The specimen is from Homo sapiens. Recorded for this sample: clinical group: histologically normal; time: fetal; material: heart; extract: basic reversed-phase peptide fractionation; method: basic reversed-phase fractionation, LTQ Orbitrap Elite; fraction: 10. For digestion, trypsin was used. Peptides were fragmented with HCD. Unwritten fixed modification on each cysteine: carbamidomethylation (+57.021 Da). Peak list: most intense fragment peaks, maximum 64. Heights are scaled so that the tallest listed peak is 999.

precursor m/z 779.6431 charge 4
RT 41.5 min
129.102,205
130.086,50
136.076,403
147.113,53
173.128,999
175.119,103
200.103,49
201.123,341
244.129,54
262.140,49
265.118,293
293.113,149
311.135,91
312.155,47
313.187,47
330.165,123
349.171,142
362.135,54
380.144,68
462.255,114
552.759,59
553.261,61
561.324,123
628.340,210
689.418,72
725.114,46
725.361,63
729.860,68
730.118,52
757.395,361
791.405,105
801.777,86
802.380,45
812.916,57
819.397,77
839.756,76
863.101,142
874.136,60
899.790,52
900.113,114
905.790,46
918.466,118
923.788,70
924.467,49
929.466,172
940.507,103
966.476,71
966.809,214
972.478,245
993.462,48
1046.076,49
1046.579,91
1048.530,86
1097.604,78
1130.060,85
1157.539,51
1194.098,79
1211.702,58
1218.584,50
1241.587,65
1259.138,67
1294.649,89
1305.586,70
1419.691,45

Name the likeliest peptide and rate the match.
SLEAQAEKYSQKEDRYEEEIKVLSDK
Confidence: 99%
Alternatives: n/a

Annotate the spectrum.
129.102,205 y1-H2O
130.086,50 y1-NH3
136.076,403 immonium Y
147.113,53 y1
173.128,999 a2
175.119,103 unassigned
200.103,49 AQ internal
201.123,341 b2
244.129,54 y2-H2O
262.140,49 y2
265.118,293 YE-CO internal
293.113,149 YE internal
311.135,91 unassigned
312.155,47 b3-H2O
313.187,47 unassigned
330.165,123 b3
349.171,142 y3
362.135,54 unassigned
380.144,68 unassigned
462.255,114 y4
552.759,59 unassigned
553.261,61 unassigned
561.324,123 y5
628.340,210 unassigned
689.418,72 y6
725.114,46 unassigned
725.361,63 unassigned
729.860,68 unassigned
730.118,52 unassigned
757.395,361 unassigned
791.405,105 unassigned
801.777,86 unassigned
802.380,45 unassigned
812.916,57 unassigned
819.397,77 unassigned
839.756,76 unassigned
863.101,142 y21³⁺
874.136,60 unassigned
899.790,52 unassigned
900.113,114 unassigned
905.790,46 y22³⁺
918.466,118 unassigned
923.788,70 unassigned
924.467,49 unassigned
929.466,172 y23³⁺
940.507,103 unassigned
966.476,71 unassigned
966.809,214 unassigned
972.478,245 y24³⁺
993.462,48 unassigned
1046.076,49 unassigned
1046.579,91 unassigned
1048.530,86 y17²⁺
1097.604,78 unassigned
1130.060,85 y18²⁺
1157.539,51 unassigned
1194.098,79 y19²⁺
1211.702,58 unassigned
1218.584,50 unassigned
1241.587,65 unassigned
1259.138,67 unassigned
1294.649,89 unassigned
1305.586,70 unassigned
1419.691,45 unassigned

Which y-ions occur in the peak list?
y1, y2, y3, y4, y5, y6, y17, y18, y19, y21, y22, y23 and y24.

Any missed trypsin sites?
The peptide has 4, after K8, K12, R15 and K21.

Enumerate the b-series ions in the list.
b2 and b3.

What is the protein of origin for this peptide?
Tropomyosin alpha-1 chain (TPM1, P09493), residues 206 to 231.